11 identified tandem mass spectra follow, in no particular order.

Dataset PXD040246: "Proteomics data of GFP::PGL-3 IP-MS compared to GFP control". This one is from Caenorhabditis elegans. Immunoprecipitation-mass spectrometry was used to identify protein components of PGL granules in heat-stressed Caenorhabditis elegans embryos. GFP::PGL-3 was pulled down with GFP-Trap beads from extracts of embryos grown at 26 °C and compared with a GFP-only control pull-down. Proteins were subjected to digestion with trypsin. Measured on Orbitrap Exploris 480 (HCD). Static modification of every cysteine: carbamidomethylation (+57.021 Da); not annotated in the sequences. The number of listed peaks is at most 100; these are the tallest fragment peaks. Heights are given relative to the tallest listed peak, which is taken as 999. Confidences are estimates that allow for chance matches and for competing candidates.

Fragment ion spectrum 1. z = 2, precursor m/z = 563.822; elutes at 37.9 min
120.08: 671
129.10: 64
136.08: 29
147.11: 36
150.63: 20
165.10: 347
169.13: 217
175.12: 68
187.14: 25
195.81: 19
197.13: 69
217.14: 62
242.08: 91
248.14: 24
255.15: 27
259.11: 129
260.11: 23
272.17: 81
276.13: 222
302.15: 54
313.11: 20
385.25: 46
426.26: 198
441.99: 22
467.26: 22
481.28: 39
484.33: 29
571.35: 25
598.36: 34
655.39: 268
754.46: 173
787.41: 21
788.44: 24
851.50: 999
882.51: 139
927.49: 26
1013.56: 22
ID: FQPVGNVIPR (confidence 99%)
PTMs: none; Cleavages seen: 8 of 9; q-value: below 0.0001; Taxon: Caenorhabditis elegans; Order taken from the database: F1-Q2
Peak labels: 851.50 y8+; 120.08 imm. F; 655.39 y6+; 276.13 b2+; 169.13 int. PV-CO; 426.26 y8++; 754.46 y7+; 259.11 b2-NH3+; 272.17 y2+; 197.13 int. PV; 175.12 y1+; 385.25 y3+; 598.36 y5+; 484.33 y4+; 255.15 y2-NH3+; 248.14 a2+; 467.26 int. PVGNV

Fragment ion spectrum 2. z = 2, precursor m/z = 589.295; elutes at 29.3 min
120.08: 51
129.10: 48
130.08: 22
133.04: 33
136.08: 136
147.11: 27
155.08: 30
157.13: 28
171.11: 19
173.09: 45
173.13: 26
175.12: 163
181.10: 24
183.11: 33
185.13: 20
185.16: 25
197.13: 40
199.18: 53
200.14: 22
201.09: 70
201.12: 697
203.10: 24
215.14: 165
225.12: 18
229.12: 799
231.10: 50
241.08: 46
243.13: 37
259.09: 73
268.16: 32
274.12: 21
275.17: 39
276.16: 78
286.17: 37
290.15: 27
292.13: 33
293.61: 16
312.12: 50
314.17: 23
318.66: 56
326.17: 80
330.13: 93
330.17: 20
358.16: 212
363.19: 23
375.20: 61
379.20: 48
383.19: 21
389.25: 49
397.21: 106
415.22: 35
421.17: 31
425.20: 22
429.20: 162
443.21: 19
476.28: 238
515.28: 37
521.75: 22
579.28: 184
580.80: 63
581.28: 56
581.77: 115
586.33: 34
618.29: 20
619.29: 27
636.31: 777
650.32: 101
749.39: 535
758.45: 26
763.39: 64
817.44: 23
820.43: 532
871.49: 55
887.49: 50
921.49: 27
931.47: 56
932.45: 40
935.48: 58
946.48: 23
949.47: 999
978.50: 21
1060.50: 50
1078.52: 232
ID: VEEAICSLTR (confidence 90%)
PTMs: only the fixed ones; Cleavages seen: 9 of 9; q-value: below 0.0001; Taxon: Caenorhabditis elegans; Order taken from the database: none
Peak labels: 949.47 y8+; 229.12 b2+; 636.31 y5+; 201.12 a2+; 749.39 y6+; 820.43 y7+; 476.28 y4+; 1078.52 y9+; 358.16 b3+; 215.14 int. LT; 175.12 y1+; 429.20 b4+; 330.13 int. EEA; 276.16 y2+; 259.09 int. EE; 201.09 int. EA; 375.20 y6++; 318.66 y5++; 931.47 y8-H2O+; 312.12 int. EEA-H2O; 231.10 int. EE-CO; 1060.50 y9-H2O+; 389.25 y3+; 241.08 int. EE-H2O; 173.09 int. EA-CO; 932.45 y8-NH3+; 197.13 int. LT-H2O; 133.04 imm. C(cam); 157.13 int. AI-CO; 619.29 y5-NH3+; 314.17 int. EAI; 274.12 int. IC; 185.13 int. AI; 443.21 int. EEAI

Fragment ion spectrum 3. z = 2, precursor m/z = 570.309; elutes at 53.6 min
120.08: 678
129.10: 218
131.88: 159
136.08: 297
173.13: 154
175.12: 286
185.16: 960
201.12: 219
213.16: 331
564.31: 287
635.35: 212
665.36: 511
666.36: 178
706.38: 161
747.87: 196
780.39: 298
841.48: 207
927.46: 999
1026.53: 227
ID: LVFDTFLER (confidence 99%)
PTMs: none; Cleavages seen: 6 of 8; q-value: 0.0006; Taxon: Caenorhabditis elegans; Order taken from the database: F6-E8
Peak labels: 927.46 y7+; 185.16 a2+; 120.08 imm. F; 665.36 y5+; 213.16 b2+; 780.39 y6+; 564.31 y4+; 175.12 y1+; 1026.53 y8+

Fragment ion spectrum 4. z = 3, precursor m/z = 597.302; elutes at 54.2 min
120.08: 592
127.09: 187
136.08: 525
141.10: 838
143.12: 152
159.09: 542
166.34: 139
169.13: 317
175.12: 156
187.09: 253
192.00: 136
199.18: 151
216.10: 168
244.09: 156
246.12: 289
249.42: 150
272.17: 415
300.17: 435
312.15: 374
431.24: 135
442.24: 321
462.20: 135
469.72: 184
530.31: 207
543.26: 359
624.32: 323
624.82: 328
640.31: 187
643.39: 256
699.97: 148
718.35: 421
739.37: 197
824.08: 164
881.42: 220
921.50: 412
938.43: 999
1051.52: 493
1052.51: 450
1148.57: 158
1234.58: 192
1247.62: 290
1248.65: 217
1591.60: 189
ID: LWQDPVLGYFETHGK (confidence 99%)
PTMs: none; Cleavages seen: 8 of 14; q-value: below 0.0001; Taxon: Caenorhabditis elegans; Order taken from the database: L1-W2, Q3-D4, F10-E11, T12-K15
Peak labels: 938.43 y8+; 120.08 imm. F; 159.09 imm. W; 136.08 imm. Y; 1051.52 y9+; 300.17 b2+; 718.35 y6+; 272.17 a2+; 312.15 int. DPV; 543.26 b4+; 624.82 y11++ iso1; 624.32 y11++; 442.24 y4+; 1247.62 y11+; 881.42 y7+; 739.37 b6+; 640.31 b5+; 469.72 y8++; 216.10 int. QD-CO; 244.09 int. QD

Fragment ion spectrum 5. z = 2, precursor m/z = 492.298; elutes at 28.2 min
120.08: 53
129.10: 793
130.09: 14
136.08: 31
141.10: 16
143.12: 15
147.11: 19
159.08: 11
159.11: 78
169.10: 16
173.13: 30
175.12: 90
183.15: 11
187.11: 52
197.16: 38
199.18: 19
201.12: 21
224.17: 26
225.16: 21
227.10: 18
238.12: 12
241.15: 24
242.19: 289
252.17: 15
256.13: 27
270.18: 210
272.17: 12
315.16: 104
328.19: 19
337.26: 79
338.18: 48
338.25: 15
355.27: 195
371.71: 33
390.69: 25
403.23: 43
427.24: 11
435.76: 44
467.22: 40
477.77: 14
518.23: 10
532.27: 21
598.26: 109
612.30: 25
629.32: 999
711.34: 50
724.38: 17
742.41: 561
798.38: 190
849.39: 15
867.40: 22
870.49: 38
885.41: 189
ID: LKLPEVER (confidence 99%)
PTMs: none; Cleavages seen: 6 of 7; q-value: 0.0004; Taxon: Caenorhabditis elegans; Order taken from the database: V6-E7
Peak labels: 629.32 y5+; 742.41 y6+; 242.19 b2+; 355.27 b3+; 315.16 y5++; 175.12 y1+; 337.26 b3-H2O+; 435.76 y7++; 403.23 y3+; 870.49 y7+; 371.71 y6++; 224.17 b2-H2O+; 612.30 y5-NH3+; 225.16 b2-NH3+; 532.27 y4+; 227.10 int. PE; 427.24 y7-NH3++

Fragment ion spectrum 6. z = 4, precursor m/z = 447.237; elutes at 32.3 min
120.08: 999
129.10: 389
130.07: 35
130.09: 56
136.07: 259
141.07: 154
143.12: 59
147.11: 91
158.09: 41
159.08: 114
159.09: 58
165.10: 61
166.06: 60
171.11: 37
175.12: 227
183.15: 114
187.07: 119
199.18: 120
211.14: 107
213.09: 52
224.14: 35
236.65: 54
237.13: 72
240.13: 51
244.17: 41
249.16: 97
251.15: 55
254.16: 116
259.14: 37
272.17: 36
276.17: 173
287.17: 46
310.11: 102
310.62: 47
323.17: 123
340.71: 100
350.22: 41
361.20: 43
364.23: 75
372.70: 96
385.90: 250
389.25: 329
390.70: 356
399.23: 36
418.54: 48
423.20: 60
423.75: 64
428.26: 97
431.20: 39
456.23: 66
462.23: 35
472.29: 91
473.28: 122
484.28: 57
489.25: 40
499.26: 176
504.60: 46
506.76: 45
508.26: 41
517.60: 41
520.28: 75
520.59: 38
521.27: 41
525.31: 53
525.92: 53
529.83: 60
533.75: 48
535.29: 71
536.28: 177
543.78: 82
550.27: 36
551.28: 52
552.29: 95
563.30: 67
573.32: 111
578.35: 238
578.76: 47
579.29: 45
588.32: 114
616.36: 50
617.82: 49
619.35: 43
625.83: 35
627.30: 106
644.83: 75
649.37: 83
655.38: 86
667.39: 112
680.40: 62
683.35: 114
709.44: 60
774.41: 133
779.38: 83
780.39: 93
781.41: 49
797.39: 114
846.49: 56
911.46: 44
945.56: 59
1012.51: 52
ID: IIHGDIKPDNFM[Oxidation]ITR (confidence 99%)
PTMs: oxidation on M12; Cleavages seen: 10 of 14; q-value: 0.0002; Taxon: Caenorhabditis elegans; Order taken from the database: G4-D5, K7-D9
Peak labels: 120.08 imm. F; 389.25 y3+; 175.12 y1+; 536.28 b5+; 276.17 y2+; 199.18 a2+; 683.35 y5+; 797.39 y6+; 310.11 int. HGD; 552.29 b10++; 780.39 y13++; 472.29 y4-CH4SO+; 649.37 b6+; 779.38 y6-H2O+; 543.78 b10-NH3++; 364.23 b3+; 423.20 int. IHGD; 619.35 y5-CH4SO+; 158.09 y1-NH3+; 520.59 y13+++; 259.14 y2-NH3+; 625.83 b11++

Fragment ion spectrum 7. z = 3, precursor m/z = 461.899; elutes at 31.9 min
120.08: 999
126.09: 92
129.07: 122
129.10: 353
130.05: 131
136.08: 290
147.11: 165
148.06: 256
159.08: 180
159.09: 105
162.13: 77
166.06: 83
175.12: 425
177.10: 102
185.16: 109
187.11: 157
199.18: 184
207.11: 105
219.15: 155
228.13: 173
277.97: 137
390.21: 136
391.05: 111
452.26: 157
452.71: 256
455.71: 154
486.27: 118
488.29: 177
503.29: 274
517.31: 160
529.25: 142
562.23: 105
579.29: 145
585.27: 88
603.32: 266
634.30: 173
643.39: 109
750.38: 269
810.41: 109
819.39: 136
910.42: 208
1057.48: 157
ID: VQVFCFDGKQR (confidence 99%)
PTMs: only the fixed ones; Cleavages seen: 7 of 10; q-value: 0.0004; Taxon: Caenorhabditis elegans; Order taken from the database: V1-Q2, G8-Q10
Peak labels: 120.08 imm. F; 175.12 y1+; 750.38 y6+; 603.32 y5+; 910.42 y7+; 488.29 y4+; 634.30 b5+; 228.13 b2+; 1057.48 y8+; 455.71 y7++; 529.25 y8++

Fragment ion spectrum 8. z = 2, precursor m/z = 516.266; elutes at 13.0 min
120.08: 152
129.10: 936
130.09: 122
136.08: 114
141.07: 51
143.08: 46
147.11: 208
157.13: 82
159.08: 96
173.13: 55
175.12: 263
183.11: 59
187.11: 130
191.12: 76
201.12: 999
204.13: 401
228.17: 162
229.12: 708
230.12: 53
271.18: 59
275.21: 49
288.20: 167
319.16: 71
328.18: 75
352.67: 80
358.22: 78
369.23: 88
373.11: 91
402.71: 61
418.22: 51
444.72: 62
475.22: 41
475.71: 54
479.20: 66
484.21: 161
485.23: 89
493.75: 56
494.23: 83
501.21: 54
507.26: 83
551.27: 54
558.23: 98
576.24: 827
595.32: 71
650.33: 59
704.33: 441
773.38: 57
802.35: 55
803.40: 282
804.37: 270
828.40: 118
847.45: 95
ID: DLVKPCDGK (confidence 99%)
PTMs: only the fixed ones; Cleavages seen: 7 of 8; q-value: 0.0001; Taxon: Caenorhabditis elegans; Order taken from the database: D1-L2
Peak labels: 201.12 a2+; 129.10 y1-H2O+; 576.24 y5+; 229.12 b2+; 704.33 y6+; 204.13 y2+; 803.40 y7+; 147.11 y1+; 228.17 int. VK; 187.11 y2-NH3+; 130.09 y1-NH3+; 828.40 b7+; 558.23 y5-H2O+; 373.11 int. PCD; 507.26 prec-H2O++; 352.67 y6++; 328.18 b3+; 319.16 y3+; 479.20 y4+; 501.21 int. KPCD

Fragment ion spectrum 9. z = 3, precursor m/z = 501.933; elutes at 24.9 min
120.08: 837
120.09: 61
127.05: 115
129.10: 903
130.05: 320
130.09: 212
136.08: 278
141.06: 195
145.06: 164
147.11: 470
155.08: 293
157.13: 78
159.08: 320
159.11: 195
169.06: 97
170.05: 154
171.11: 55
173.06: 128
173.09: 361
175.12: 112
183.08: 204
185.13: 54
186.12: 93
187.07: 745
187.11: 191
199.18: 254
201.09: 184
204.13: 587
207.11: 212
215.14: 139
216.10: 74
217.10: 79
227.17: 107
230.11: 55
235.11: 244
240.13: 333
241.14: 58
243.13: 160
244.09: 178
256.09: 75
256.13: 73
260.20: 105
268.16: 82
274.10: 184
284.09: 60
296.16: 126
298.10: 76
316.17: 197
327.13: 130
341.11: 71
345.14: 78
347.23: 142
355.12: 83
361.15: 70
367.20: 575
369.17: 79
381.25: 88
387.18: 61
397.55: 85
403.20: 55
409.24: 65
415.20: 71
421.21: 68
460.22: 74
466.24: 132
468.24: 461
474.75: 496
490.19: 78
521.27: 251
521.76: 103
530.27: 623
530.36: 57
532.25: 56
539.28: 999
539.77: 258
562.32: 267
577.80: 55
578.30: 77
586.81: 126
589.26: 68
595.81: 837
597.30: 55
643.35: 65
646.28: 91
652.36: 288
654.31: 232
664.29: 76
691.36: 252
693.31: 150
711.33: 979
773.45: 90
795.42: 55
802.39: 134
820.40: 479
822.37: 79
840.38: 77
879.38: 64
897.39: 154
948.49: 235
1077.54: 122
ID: EALLEKEESQSLK (confidence 99%)
PTMs: none; Cleavages seen: 10 of 12; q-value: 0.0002; Taxon: Caenorhabditis elegans; Order taken from the database: E1-A2, S9-Q10
Peak labels: 539.28 y9++; 129.10 y1-H2O+; 595.81 y10++; 530.27 y9-H2O++; 474.75 y8++; 820.40 y7+; 147.11 y1+; 173.09 a2+; 652.36 y11++; 562.32 y5+; 691.36 y6+; 948.49 y8+; 130.09 y1-NH3+; 183.08 b2-H2O+; 201.09 b2+; 347.23 y3+; 802.39 y7-H2O+; 466.24 y8-NH3++; 327.13 int. ESQ-H2O; 586.81 y10-H2O++; 296.16 b3-H2O+; 1077.54 y9+; 260.20 y2+; 397.55 y10+++; 345.14 int. ESQ; 643.35 y11-H2O++; 409.24 b4-H2O+; 795.42 b7-H2O+

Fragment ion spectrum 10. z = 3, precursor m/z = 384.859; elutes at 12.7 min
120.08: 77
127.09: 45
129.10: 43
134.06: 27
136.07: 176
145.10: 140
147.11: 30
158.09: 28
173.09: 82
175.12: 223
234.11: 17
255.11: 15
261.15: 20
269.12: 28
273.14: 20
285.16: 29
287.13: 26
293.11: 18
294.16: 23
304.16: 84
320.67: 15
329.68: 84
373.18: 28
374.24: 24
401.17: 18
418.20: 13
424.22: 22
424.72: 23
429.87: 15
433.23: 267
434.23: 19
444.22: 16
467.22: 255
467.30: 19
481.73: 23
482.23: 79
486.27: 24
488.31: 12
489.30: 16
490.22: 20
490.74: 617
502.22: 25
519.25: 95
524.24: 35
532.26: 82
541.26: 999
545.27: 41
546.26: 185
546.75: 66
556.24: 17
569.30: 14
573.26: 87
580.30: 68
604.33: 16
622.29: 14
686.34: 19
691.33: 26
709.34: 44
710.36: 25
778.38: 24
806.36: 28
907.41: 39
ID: ATDREIYER (confidence 99%)
PTMs: none; Cleavages seen: 8 of 8; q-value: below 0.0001; Taxon: Caenorhabditis elegans; Order taken from the database: none
Peak labels: 541.26 y8++; 490.74 y7++; 433.23 y6++; 467.22 y3+; 175.12 y1+; 136.07 imm. Y; 145.10 a2+; 573.26 b5+; 304.16 y2+; 532.26 y8-H2O++; 173.09 b2+; 482.23 y7-NH3++; 580.30 y4+; 709.34 y5+; 545.27 a5+; 373.18 int. TDR; 158.09 y1-NH3+; 691.33 y5-H2O+; 287.13 b5++; 502.22 int. TDRE; 481.73 y7-H2O++; 424.72 y6-NH3++; 424.22 y6-H2O++; 686.34 b6+; 401.17 int. DRE; 293.11 int. YE; 234.11 y3++; 556.24 b5-NH3+; 444.22 b4+

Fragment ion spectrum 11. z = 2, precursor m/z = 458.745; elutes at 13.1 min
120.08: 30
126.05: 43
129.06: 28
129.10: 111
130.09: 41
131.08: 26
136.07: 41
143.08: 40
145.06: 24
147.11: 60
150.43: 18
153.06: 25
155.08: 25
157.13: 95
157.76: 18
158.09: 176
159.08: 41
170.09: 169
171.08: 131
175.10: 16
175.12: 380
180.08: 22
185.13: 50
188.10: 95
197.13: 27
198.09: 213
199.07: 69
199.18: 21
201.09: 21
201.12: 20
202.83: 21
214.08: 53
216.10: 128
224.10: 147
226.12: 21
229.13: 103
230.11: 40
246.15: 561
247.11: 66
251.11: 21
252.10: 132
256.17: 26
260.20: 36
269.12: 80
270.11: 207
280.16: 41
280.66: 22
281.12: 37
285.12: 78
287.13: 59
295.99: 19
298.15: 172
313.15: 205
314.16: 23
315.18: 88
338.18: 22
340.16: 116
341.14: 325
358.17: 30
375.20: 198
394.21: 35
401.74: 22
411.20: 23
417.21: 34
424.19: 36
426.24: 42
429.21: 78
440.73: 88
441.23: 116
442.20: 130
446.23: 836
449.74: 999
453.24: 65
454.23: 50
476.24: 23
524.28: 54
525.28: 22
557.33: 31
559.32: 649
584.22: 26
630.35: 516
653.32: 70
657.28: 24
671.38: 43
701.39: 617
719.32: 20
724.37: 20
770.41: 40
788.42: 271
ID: QSAALAEAR (confidence 99%)
PTMs: none; Cleavages seen: 8 of 8; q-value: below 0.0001; Taxon: Caenorhabditis elegans; Order taken from the database: none
Peak labels: 449.74 prec-H2O++; 446.23 y4+; 559.32 y5+; 701.39 y7+; 246.15 y2+; 630.35 y6+; 175.12 y1+; 341.14 b4-NH3+; 788.42 y8+; 198.09 b2-H2O+; 270.11 b3-NH3+; 375.20 y3+; 158.09 y1-NH3+; 216.10 b2+; 340.16 b4-H2O+; 229.13 y2-NH3+; 188.10 a2+; 157.13 int. AL-CO; 269.12 b3-H2O+; 653.32 b7-H2O+; 199.07 b2-NH3+; 453.24 b5-H2O+; 287.13 b3+; 524.28 b6-H2O+; 185.13 int. AL; 454.23 b5-NH3+; 159.08 int. SA; 280.16 y5++; 143.08 int. AA; 770.41 y8-H2O+; 230.11 int. SAA; 358.17 b4+; 131.08 int. SA-CO; 256.17 int. AAL; 201.09 int. AE